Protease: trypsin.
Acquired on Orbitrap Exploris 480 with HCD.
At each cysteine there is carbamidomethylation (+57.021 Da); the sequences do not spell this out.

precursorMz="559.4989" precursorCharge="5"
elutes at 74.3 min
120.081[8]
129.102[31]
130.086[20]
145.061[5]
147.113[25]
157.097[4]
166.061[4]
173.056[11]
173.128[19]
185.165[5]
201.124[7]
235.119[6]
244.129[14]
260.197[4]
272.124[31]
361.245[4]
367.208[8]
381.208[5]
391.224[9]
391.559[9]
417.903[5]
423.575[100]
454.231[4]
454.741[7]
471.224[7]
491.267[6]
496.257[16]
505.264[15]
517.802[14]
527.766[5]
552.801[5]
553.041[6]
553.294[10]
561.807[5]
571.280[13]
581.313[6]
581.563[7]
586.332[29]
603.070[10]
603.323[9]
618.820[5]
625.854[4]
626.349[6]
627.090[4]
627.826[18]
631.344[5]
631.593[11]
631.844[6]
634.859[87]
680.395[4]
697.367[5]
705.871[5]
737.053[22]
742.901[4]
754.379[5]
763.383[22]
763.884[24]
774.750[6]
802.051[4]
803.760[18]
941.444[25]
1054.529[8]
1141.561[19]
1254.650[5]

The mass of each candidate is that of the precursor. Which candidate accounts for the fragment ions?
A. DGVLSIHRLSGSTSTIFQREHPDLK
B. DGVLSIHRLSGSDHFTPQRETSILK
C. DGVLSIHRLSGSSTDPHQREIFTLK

It is C, DGVLSIHRLSGSSTDPHQREIFTLK.

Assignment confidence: 0.99
Labelled peaks:
m/z 147.113: y1
m/z 260.197: y2
m/z 361.245: y3
m/z 517.802: y8 2+
m/z 586.332: y9 2+
m/z 391.224: y9 3+
m/z 634.859: y10 2+
m/z 423.575: y10 3+
m/z 742.901: y12 2+
m/z 737.053: y19 3+
m/z 774.750: y20 3+
m/z 803.760: y21 3+
m/z 173.056: b2
m/z 272.124: b3
m/z 705.871: b14 2+
m/z 763.383: b15 2+
m/z 129.102: y1-H2O
m/z 130.086: y1-NH3
m/z 367.208: y6-NH3 2+
m/z 625.854: y10-H2O 2+
m/z 626.349: y10-NH3 2+
m/z 454.231: b5-H2O
m/z 603.323: b12-NH3 2+
m/z 754.379: b15-H2O 2+
m/z 145.061: a2
m/z 244.129: a3
m/z 157.097: GV internal
m/z 173.128: LS-CO internal
m/z 201.124: LS internal
m/z 235.119: PH internal
m/z 120.081: Imm-F
m/z 391.559: y9 3+ 13C
m/z 763.884: b15 2+ 13C